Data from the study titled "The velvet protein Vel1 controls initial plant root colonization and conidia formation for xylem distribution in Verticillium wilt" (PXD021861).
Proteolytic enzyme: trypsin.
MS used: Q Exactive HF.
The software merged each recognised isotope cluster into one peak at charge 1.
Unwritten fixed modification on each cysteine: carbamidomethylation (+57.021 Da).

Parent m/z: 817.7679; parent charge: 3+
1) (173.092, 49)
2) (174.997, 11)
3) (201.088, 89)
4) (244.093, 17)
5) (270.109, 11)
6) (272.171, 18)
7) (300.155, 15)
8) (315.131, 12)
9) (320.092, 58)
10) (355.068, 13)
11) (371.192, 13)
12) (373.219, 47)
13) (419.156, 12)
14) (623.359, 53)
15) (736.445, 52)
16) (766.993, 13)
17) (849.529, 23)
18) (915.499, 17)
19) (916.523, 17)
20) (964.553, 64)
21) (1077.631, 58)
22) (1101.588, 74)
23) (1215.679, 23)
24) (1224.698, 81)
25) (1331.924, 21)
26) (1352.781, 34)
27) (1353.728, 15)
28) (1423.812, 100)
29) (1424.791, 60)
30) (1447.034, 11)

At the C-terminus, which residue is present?
Arginine, R.

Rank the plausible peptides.
AEIGETAGDAIAQFLDILHLTPR (99%)

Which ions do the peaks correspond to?
272.171 -> y2 +PR, 373.219 -> y3 +T, 623.359 -> y5 +HL, 736.445 -> y6 +L, 849.529 -> y7 +I, 964.553 -> y8 +D, 1077.631 -> y9 +L, 1224.698 -> y10 +F, 1352.781 -> y11 +Q, 1423.812 -> y12 +A, 201.088 -> b2 +AE, 371.192 -> b4 +IG, 173.092 -> a2, 244.093 -> internal AGD, 300.155 -> internal EIG, 315.131 -> internal AGDA

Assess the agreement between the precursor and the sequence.
The error is +0.5 ppm, given a calculated m/z of 817.7675.

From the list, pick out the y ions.
y2, y3, y5, y6, y7, y8, y9, y10, y11 and y12.